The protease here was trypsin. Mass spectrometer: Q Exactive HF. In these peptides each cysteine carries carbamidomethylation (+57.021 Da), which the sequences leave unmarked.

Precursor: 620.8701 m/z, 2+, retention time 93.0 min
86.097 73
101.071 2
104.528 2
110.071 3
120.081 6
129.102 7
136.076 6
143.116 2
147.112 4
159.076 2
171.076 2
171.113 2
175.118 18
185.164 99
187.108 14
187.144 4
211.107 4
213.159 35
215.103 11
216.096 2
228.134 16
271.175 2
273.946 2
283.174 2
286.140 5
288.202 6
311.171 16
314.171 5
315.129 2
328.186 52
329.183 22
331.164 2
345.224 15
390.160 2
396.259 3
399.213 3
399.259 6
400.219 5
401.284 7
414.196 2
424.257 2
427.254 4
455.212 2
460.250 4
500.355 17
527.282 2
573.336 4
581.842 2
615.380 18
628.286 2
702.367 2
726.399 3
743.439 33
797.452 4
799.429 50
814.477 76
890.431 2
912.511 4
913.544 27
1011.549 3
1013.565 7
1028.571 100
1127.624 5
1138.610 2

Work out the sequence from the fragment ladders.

For precursor m/z 620.8701 and charge 2+: neutral mass 1239.726 Da.

Take water plus a proton (19.018) as the start and read the y series from the C-terminus:
y1 175.118: +156.100 = R
y2 288.202: +113.084 = L/I
y3 401.284: +113.082 = L/I
y4 500.355: +99.071 = V
y5 615.380: +115.025 = D
y6 743.439: +128.059 = Q
y7 814.477: +71.038 = A
y8 913.544: +99.067 = V
y9 1028.571: +115.027 = D
MH+ - last y ion: 212.16 = maybe L/I + V; order not shown

b fragments, read from the N-terminus, starting with one proton (1.007):
b2 213.159: +212.152 = maybe L/I + V; order not shown
b3 328.186: +115.027 = D
b4 427.254: +99.068 = V

That gives {212.152}DVAQDVLLR; these steps do not settle the rest. I and L are not distinguished.

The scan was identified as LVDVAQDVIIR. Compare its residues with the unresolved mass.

The gap of 212.152 is LV, calculated 212.152.
Peptide mass: 1239.719 Da (calculated).

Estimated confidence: 90%
Annotation: 175.118 y1, 288.202 y2, 401.284 y3, 500.355 y4, 615.380 y5, 743.439 y6, 814.477 y7, 913.544 y8, 1028.571 y9, 213.159 b2, 328.186 b3, 427.254 b4, 271.175 y2-NH3, 797.452 y7-NH3, 1011.549 y9-NH3, 185.164 a2, 399.259 a4, 143.116 int(VA-CO), 171.113 int(VA), 187.108 int(VD-CO), 215.103 int(VD), 286.140 int(DVA), 314.171 int(VDV), 315.129 int(AQD), 414.196 int(DVAQ), 86.097 immonium L/I, 101.071 immonium Q